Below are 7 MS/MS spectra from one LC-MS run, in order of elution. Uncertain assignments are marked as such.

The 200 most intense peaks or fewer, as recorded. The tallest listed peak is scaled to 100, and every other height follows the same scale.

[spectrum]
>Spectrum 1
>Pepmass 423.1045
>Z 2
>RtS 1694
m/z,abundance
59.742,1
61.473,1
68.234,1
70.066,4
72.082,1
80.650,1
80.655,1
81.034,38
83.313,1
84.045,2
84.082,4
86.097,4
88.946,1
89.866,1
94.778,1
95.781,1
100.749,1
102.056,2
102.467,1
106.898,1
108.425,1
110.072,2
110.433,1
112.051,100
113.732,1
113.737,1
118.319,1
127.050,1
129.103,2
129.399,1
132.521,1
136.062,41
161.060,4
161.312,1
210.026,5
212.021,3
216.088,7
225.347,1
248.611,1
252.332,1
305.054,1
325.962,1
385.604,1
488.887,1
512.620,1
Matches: no peptide assigned

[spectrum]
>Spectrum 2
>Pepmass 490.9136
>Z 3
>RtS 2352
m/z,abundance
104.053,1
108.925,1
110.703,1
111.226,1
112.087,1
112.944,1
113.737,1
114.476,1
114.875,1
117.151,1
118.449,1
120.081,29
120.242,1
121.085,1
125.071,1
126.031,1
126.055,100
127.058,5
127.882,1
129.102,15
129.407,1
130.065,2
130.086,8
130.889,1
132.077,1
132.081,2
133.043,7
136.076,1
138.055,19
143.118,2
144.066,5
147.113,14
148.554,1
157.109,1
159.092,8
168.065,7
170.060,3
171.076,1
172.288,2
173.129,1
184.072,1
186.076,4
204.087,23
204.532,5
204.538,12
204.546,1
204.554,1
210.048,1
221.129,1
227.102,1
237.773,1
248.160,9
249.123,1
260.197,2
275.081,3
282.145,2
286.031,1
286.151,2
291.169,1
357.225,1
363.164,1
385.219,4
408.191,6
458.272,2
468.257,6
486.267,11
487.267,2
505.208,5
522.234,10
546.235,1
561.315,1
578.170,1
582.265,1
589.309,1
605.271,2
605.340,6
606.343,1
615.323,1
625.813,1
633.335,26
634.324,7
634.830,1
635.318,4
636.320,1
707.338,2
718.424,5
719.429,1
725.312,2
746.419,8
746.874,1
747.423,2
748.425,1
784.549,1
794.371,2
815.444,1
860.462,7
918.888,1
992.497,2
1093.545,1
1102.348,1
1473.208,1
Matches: unknown

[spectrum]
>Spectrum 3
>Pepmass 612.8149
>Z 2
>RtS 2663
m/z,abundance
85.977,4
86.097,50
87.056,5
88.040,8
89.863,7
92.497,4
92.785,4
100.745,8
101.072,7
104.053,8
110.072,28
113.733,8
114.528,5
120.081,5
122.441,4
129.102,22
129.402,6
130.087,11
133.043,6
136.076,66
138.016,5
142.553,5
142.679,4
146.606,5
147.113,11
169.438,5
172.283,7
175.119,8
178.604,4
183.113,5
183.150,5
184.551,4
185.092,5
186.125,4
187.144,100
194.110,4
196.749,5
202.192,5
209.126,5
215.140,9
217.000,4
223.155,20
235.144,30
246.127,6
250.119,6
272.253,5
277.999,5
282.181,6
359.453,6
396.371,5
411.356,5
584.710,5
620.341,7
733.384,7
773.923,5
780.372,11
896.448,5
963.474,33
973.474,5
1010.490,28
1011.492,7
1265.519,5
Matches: none found

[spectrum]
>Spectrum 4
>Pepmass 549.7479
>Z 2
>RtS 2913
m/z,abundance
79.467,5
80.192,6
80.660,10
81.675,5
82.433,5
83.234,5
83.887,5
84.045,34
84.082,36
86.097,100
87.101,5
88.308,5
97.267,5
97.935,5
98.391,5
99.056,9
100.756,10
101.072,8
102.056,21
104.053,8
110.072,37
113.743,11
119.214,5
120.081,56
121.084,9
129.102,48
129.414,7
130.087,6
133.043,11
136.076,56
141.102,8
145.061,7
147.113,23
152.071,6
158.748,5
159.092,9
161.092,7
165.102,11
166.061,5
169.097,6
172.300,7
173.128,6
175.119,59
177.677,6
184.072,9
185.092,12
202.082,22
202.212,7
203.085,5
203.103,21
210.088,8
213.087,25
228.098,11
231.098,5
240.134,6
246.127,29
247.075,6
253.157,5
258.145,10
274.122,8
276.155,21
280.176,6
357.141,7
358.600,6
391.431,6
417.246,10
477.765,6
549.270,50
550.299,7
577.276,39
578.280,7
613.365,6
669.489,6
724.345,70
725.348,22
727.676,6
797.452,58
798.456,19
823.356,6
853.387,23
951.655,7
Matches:
1) GSTEFC(+57.02)IER (0.95)
Molecular formula: C45H71N13O17S
Interpreted peaks:
| m/z | ion |
|---|---|
| 175.119 | y_1 |
| 417.246 | y_3 |
| 577.276 | y_4 |
| 724.345 | y_5 |
| 853.387 | y_6 |
| 145.061 | b_2 |
| 228.098 | b_3-H2O |
| 357.141 | b_4-H2O |
| 84.045 | imm E-H2O |
| 86.097 | imm L/I |
| 102.056 | imm E |
| 120.081 | imm F |
| 133.043 | imm C(cam) |
| 87.101 | imm L/I iso1 |
| 121.084 | imm F iso1 |
| 578.280 | y_4 iso1 |
| 725.348 | y_5 iso1 |

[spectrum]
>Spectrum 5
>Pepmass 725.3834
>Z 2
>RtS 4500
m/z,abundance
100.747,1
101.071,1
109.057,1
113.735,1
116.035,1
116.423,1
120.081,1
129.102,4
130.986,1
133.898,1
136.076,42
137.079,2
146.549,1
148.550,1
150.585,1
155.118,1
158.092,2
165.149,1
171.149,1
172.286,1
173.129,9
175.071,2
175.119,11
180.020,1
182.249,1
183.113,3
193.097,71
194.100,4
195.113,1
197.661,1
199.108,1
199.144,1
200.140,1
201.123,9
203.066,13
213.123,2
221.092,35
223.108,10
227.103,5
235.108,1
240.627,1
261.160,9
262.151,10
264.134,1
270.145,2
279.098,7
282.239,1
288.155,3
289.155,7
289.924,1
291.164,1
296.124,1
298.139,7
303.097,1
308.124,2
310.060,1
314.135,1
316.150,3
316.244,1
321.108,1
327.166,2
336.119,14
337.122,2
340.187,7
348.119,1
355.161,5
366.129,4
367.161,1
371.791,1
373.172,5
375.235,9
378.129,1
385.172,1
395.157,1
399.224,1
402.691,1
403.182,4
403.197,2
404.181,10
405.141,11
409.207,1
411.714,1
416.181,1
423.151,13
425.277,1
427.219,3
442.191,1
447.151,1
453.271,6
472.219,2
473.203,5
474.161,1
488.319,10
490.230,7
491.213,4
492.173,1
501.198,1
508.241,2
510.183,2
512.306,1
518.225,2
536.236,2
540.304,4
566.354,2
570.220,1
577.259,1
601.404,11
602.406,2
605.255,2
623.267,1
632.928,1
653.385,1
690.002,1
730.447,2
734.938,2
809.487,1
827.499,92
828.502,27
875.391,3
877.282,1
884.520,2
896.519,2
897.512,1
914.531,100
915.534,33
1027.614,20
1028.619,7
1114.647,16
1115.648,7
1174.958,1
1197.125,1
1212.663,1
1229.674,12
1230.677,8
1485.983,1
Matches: unidentified

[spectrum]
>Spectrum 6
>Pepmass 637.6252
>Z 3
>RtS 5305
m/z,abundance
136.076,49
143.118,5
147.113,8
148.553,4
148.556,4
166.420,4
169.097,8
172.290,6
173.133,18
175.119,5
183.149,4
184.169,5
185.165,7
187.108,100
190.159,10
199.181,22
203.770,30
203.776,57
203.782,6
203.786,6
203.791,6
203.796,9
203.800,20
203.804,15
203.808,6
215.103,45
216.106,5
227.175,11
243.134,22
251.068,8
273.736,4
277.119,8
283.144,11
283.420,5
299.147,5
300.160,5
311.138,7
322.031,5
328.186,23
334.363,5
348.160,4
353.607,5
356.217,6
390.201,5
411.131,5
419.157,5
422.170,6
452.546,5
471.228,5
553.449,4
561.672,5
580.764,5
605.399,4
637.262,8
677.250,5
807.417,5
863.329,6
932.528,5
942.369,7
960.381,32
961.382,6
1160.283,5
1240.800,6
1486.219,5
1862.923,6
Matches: unidentified

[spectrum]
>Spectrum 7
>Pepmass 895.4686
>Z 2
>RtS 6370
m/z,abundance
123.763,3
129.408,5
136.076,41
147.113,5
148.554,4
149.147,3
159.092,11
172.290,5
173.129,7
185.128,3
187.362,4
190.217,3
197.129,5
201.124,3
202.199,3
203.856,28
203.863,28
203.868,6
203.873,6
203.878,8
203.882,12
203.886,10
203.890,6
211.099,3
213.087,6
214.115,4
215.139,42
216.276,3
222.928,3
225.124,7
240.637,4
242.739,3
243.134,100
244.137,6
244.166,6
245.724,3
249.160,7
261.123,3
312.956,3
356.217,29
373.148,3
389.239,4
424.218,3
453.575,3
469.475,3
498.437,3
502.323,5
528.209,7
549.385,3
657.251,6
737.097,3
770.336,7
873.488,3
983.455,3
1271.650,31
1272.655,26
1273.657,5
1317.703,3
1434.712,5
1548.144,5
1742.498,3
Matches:
1) ELLYPDWEELLLEK (0.80)
2) anything else (0.20)
Interpreted peaks:
| m/z | ion |
|---|---|
| 147.113 | y_1 |
| 389.239 | y_3 |
| 502.323 | y_4 |
| 873.488 | y_7 |
| 1271.650 | y_10 |
| 1434.712 | y_11 |
| 243.134 | b_2 |
| 356.217 | b_3 |
| 225.124 | b_2-H2O |
| 215.139 | a_2 |
| 213.087 | internal PD |
| 261.123 | internal YP |
| 528.209 | internal PDWE |
| 657.251 | internal PDWEE |
| 770.336 | internal PDWEEL |
| 136.076 | imm Y |
| 159.092 | imm W |
| 244.137 | b_2 iso1 |
| 1272.655 | y_10 iso1 |
| 1273.657 | y_10 iso2 |

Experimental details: Protein cleavage by trypsin. The instrument was Q Exactive.